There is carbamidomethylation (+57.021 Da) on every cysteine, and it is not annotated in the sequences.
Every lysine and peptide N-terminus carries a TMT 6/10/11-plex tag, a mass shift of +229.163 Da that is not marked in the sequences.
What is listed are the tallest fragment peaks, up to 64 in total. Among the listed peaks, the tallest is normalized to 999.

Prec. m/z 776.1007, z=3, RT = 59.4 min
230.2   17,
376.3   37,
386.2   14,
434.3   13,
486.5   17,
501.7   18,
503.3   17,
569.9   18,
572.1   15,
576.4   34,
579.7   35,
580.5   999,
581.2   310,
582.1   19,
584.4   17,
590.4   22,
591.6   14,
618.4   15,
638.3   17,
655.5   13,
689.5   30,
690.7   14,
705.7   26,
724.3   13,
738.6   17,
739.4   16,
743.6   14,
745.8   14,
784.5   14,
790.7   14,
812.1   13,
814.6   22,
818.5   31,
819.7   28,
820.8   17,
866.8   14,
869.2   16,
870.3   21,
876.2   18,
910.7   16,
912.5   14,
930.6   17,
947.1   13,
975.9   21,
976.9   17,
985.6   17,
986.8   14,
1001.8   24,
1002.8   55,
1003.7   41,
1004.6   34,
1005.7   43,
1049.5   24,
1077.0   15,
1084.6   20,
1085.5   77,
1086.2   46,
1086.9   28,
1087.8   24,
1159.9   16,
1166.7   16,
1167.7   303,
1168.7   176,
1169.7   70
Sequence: GFGVVEFSDPKEAEK (0.99)
Calculated mass: 2325.2825 Da
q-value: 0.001
Protein: RRM domain-containing protein (PECAL_1P00270, A0A8J2SWV1)
Protein positions: 132-146
Observed mass: 2325.280 Da
Residues the ladder does not order: G1-V4, F7-D9, P10-E12, A13-E14
Fragment matches: y_1 at 376.3 | y_3 at 576.4 | y_6++ at 580.5 | b_4 at 590.4 | b_5 at 689.5 | b_5 isotope at 690.7 | b_6 at 818.5 | b_9 at 1167.7 | b_9 isotope at 1168.7

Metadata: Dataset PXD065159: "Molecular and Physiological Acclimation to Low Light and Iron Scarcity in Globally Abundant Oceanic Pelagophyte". In terms of species, the sample is from Pelagomonas calceolata. Experimental condition: strain: CCMP1756; material: cells; medium: Aquil synthetic seawater; mixed conditions: iron replete, deplete and resupply at high and low light, day and night, plus pooled reference; fraction: 10. Protease used: trypsin. Measured on LTQ Orbitrap Velos (CID). Fragment masses are of low resolution, good to about 0.5 m/z.